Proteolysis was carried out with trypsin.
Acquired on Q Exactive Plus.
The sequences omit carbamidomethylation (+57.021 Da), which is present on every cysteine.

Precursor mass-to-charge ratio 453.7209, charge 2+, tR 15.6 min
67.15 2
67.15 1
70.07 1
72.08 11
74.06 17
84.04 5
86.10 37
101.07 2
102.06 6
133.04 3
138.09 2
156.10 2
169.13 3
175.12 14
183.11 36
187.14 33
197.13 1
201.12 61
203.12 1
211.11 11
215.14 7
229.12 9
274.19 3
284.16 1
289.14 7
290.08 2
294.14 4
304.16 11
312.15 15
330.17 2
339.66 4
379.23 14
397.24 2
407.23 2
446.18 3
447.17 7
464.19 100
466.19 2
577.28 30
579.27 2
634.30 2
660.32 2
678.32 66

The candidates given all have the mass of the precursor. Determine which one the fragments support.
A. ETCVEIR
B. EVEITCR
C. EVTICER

Best fit: C
How many b and y ions does each candidate match? 1 for A, 4 for B and 9 for C.

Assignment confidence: 0.99
Marked peaks: 72.08 [immonium V] | 74.06 [immonium T] | 84.04 [immonium E-18] | 86.10 [immonium L/I] | 102.06 [a1] | 133.04 [immonium C(cam)] | 175.12 [y1] | 187.14 [int. TI-28] | 197.13 [int. TI-18] | 201.12 [a2] | 211.11 [b2-18] | 215.14 [int. TI] | 229.12 [b2] | 289.14 [y4^2+] | 290.08 [int. CE] | 304.16 [y2] | 312.15 [b3-18] | 330.17 [b3] | 339.66 [y5^2+] | 446.18 [y3-18] | 447.17 [y3-17] | 464.19 [y3] | 577.28 [y4] | 660.32 [y5-18] | 678.32 [y5]